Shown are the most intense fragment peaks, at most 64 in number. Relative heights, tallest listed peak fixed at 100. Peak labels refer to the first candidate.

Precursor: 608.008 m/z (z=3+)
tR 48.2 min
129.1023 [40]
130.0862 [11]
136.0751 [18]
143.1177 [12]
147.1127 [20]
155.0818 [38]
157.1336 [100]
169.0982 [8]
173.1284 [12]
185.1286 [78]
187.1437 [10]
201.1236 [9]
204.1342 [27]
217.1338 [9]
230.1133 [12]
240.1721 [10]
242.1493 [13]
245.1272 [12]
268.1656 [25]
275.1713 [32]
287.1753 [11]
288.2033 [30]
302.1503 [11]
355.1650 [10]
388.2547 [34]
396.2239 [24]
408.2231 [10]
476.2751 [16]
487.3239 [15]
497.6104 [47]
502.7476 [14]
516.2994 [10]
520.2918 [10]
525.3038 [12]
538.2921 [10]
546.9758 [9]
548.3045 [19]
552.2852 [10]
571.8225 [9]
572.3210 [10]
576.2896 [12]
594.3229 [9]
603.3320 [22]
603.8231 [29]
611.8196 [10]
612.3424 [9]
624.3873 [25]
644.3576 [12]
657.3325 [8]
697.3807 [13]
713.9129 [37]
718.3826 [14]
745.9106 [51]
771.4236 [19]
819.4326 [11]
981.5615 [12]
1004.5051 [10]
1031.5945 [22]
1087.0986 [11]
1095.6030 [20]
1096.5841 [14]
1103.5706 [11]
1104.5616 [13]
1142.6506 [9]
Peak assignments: y1+ (147.1127), y2+ (204.1342), y3+ (275.1713), y4+ (388.2547), y5+ (487.3239), y6+ (624.3873), y7+ (771.4236), y9+ (981.5615), y11+ (1095.6030), y11++ (548.3045), y12++ (612.3424), y14++ (697.3807), y15++ (745.9106), y15+++ (497.6104), y16++ (819.4326), b2+ (185.1286), y1-H2O+ (129.1023), y1-NH3+ (130.0862), y11-CH4SO+ (1031.5945), y12-NH3++ (603.8231), y15-CH4SO++ (713.9129), a2+ (157.1336), int(PG) (155.0818), int(FP-CO) (217.1338), int(IQ) (242.1493), int(FP) (245.1272), int(PGI) (268.1656), int(FPG) (302.1503), int(PGIQ) (396.2239)
Best hit: AIFPGIQGGPLM[+15.9949]HVIAGK
Chance of being right: 99%
Modifications: oxidation on M12; Molecular formula: C84H136N22O21S; Calculated monoisotopic mass: 1820.9971 Da; Share of listed intensity explained: 66%; Species: Anaerostipes caccae; Order taken from the database: A1-I2, G5-I6, P10-L11

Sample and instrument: The study covers Anaerostipes caccae and Pseudoramibacter alactolyticus. The sample: material: cells; time: mid-exponential phase. Protease used: trypsin. The instrument was Q Exactive, and the fragmentation method was HCD.